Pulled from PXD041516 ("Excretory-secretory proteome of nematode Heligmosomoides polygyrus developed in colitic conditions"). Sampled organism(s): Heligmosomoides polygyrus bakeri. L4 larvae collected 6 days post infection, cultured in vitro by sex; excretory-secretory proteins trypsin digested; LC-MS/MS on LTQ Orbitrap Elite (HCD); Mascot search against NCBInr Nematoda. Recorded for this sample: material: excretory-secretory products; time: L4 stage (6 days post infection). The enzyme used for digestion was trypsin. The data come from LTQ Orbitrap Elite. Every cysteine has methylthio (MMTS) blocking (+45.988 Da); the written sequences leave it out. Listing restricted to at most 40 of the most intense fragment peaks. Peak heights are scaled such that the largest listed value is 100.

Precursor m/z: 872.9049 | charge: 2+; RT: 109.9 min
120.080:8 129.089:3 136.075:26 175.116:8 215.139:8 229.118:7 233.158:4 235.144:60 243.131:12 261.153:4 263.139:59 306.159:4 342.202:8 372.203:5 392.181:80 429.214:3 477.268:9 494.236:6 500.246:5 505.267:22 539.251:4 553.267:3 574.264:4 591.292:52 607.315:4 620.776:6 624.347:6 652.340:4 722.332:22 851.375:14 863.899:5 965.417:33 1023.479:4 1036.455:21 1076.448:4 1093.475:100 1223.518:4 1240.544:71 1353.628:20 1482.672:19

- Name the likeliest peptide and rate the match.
  #1 YVELFGANEMPSTMR (confidence 0.99)

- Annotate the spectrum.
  {"120.080": "imm F", "136.075": "imm Y", "229.118": "int. VE", "235.144": "a2+", "263.139": "b2+", "306.159": "y2+", "342.202": "int. VEL", "392.181": "b3+", "477.268": "a4+", "494.236": "y4+", "505.267": "b4+", "574.264": "y5-NH3+", "591.292": "y5+", "620.776": "y11++", "652.340": "b5+", "722.332": "y6+", "851.375": "y7+", "863.899": "parent-H2O++", "965.417": "y8+", "1023.479": "b9+", "1036.455": "y9+", "1076.448": "y10-NH3+", "1093.475": "y10+", "1223.518": "y11-NH3+", "1240.544": "y11+", "1353.628": "y12+", "1482.672": "y13+"}

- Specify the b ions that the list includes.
  b2, b3, b4, b5 and b9.

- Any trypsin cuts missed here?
  Count: 0.